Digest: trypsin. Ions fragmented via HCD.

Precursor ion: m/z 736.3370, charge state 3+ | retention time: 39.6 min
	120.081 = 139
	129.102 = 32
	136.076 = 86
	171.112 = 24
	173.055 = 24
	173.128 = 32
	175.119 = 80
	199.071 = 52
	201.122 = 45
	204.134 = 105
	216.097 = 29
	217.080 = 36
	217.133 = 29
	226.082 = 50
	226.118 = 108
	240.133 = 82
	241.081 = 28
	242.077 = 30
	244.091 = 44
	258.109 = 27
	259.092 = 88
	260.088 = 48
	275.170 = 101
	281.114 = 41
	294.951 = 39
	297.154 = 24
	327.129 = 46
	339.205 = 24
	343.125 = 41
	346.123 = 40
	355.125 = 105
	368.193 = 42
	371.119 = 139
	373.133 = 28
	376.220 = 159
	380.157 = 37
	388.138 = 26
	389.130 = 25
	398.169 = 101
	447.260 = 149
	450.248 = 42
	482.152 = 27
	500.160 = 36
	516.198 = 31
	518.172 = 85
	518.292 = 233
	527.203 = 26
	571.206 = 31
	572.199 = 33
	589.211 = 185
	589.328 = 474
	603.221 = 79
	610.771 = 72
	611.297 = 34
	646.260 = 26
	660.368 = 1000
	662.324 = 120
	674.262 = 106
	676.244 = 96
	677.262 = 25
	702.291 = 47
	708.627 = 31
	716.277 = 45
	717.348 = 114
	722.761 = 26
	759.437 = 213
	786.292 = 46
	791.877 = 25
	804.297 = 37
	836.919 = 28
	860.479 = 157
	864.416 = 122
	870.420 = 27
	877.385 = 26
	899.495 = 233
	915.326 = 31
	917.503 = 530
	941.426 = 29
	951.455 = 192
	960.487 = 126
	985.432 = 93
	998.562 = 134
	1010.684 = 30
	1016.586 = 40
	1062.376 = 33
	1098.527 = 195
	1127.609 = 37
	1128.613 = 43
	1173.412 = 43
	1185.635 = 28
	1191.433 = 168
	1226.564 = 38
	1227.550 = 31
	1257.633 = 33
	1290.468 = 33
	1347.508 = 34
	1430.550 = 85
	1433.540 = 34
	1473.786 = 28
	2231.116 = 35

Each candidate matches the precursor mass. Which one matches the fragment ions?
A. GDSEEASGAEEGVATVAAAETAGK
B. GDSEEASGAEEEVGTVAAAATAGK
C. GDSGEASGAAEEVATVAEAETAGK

B; GDSEEASGAEEEVGTVAAAATAGK. Series b and y, matched ions: 11 for A, 21 for B and 5 for C.

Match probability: 99%
Annotation: {"129.10": "y1-18", "171.11": "internal VA", "173.06": "b2", "173.13": "internal TV-28", "199.07": "internal SE-18", "201.12": "internal TV", "204.13": "y2", "216.10": "internal ASG", "217.08": "internal SE", "241.08": "internal EE-18", "242.08": "b3-18", "258.11": "internal GAE", "259.09": "internal EE", "260.09": "b3", "275.17": "y3", "346.12": "internal SEE", "371.12": "b4-18", "376.22": "y4", "389.13": "b4", "447.26": "y5", "450.25": "y11-18^2+", "500.16": "b5-18", "518.17": "b5", "518.29": "y6", "571.21": "b6-18", "589.21": "b6", "589.33": "y7", "660.37": "y8", "676.24": "b7", "759.44": "y9", "786.29": "b9-18", "804.30": "b9", "836.92": "y19-17^2+", "860.48": "y10", "899.50": "y11-18", "915.33": "b10-18", "917.50": "y11", "998.56": "y12-18", "1016.59": "y12", "1062.38": "b11", "1127.61": "y13-18", "1128.61": "y13-18 iso1", "1173.41": "b12-18", "1191.43": "b12", "1257.63": "y14-17", "1347.51": "b14", "1430.55": "b15-18"}